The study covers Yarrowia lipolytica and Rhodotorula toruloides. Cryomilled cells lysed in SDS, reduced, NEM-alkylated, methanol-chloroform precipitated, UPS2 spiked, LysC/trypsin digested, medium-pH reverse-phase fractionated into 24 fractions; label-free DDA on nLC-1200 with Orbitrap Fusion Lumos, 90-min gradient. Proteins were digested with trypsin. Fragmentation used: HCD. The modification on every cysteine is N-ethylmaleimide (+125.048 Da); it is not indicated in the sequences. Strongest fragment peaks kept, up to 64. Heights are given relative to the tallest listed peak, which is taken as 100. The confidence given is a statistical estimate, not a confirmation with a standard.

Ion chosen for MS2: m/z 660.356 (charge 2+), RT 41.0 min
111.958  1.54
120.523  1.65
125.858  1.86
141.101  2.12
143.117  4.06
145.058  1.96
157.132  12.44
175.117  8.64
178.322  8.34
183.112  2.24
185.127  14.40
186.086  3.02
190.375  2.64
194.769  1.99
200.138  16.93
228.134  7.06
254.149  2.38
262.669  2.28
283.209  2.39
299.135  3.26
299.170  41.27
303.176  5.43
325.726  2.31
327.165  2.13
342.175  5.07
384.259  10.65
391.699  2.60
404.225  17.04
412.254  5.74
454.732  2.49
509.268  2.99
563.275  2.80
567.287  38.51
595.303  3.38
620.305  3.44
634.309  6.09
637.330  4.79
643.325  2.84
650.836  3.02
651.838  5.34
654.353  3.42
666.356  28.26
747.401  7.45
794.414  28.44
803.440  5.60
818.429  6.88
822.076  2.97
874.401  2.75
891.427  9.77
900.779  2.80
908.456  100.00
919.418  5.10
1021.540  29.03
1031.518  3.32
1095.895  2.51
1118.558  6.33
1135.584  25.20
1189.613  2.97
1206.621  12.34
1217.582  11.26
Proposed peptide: IANINQVYTQR (high)
PTMs: none
Elemental formula: C57H94N18O18
Observed mass: 1318.697 Da
What each peak is: 157.13 -> a2 | 175.12 -> y1 | 185.13 -> b2 | 186.09 -> int AN | 200.14 -> int NI-CO | 228.13 -> int NI | 299.17 -> b3 | 303.18 -> y2 | 342.18 -> int NIN | 384.26 -> a4 | 404.23 -> y3 | 412.25 -> b4 | 454.73 -> y7^2 | 509.27 -> b5-NH3 | 567.29 -> y4 | 595.30 -> y10-NH3^2 | 637.33 -> b6-NH3 | 651.84 -> precursor-NH3^2 | 654.35 -> b6 | 666.36 -> y5 | 794.41 -> y6 | 891.43 -> y7-NH3 | 908.46 -> y7 | 1021.54 -> y8 | 1118.56 -> y9-NH3 | 1135.58 -> y9 | 1206.62 -> y10